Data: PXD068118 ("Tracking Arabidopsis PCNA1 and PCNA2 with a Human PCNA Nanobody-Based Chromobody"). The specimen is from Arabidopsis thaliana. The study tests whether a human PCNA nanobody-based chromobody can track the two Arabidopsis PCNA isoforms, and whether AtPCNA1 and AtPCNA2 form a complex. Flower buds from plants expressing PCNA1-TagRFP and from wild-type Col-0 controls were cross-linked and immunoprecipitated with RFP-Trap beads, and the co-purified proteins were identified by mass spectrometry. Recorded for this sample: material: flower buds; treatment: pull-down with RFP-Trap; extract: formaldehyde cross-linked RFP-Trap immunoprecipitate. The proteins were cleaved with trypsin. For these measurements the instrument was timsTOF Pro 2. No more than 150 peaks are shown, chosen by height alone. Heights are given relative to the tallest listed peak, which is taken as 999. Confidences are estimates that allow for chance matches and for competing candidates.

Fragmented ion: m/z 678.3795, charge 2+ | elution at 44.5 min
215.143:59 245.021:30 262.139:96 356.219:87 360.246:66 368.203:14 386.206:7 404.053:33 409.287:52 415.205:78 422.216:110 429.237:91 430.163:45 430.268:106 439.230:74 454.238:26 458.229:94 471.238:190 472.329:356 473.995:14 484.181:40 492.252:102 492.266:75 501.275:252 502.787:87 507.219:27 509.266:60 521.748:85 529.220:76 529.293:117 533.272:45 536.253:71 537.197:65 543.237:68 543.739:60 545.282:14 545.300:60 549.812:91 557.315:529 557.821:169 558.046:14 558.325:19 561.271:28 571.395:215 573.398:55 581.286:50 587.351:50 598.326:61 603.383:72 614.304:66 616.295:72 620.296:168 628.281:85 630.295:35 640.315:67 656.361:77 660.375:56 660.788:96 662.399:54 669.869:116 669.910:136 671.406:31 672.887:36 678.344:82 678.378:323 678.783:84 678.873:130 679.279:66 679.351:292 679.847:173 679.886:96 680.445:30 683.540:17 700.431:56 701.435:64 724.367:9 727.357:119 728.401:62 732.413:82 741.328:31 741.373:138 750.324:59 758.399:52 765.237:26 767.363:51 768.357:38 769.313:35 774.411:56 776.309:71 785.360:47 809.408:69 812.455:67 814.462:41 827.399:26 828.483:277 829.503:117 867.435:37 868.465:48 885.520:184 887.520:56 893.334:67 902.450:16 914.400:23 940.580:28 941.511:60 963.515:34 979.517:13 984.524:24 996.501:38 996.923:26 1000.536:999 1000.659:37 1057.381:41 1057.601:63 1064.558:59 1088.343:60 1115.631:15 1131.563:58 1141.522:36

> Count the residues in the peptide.
Residue count: 12.

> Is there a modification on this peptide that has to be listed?
Yes, as follows: deamidation on N4.

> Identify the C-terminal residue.
Arginine, written R.

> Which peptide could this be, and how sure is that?
ELLN(+0.98)GQEVVVVR
Est. probability: 0.99

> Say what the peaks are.
a2 = 215.143 | b3 = 356.219 | b4 = 471.238 | y4 = 472.329 | y9-NH3++ = 492.266 | y10++ = 557.315 | y10++ isotope = 557.821 | y10++ 2nd isotope = 558.325 | y5 = 571.395 | prec-NH3++ = 669.869 | prec++ = 678.378 | y6 = 700.431 | b7-H2O = 767.363 | b7 = 785.360 | y7 = 828.483 | y8 = 885.520 | y9 = 1000.536 | b10-H2O = 1064.558

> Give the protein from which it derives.
Large ribosomal subunit protein uL13x (RPL13AC, Q9SVR0), residues 31 to 42 (not unique: other genes encoding it, 1).

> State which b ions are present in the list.
b3, b4 and b7.

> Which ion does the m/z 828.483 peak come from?
The peak at m/z 828.483 is assigned to y7, which represents the last 7 residues (QEVVVVR), charge 1+.

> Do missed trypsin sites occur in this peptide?
None were missed.